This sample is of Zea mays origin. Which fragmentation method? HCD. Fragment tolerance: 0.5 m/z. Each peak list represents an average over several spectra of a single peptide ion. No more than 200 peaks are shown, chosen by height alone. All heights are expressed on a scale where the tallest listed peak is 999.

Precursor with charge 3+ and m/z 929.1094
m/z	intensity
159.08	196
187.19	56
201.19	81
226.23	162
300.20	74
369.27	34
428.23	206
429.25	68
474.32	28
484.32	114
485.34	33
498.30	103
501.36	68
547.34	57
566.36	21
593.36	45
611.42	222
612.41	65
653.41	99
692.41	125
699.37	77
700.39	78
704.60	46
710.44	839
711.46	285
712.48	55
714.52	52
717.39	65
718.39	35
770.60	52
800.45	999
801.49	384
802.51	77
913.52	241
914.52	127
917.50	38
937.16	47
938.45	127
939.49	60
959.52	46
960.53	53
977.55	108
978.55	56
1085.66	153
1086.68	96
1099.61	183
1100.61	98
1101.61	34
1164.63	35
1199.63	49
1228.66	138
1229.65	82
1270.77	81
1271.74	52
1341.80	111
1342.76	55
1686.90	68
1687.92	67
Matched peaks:
187.19 → y3^2 +PKE
501.36 → y4 +Q
800.45 → y7 +PSD
913.52 → y8 +L
1099.61 → y9 +W
1228.66 → y10 +E
1341.80 → y11 +L
369.27 → b4
498.30 → b5 +E
611.42 → b6 +I
710.44 → b7 +V
938.45 → b9 +PM
1199.63 → b11 +FN
1686.90 → b16
937.16 → b17^2 +W
484.32 → y4-17
593.36 → b6-18
692.41 → b7-18
770.60 → b15-18^2
1085.66 → b10 or b20^2
159.08 → imm. W
485.34 → y4-17 isotope
612.41 → b6 isotope
711.46 → b7 isotope
801.49 → y7 isotope
914.52 → y8 isotope
939.49 → b9 isotope
1100.61 → y9 isotope
1229.65 → y10 isotope
1342.76 → y11 isotope
1687.92 → b16 isotope
Interpretation: HSSGEIVPMFNGSTLEWLPSDQPKE - 99%
Modified residues: none | Matched intensity: 74% | Bonds covered: 13 of 24 | Order not shown by the fragments: H1-G4, P8-M9, F10-N11, G12-T14, P19-D21, P23-E25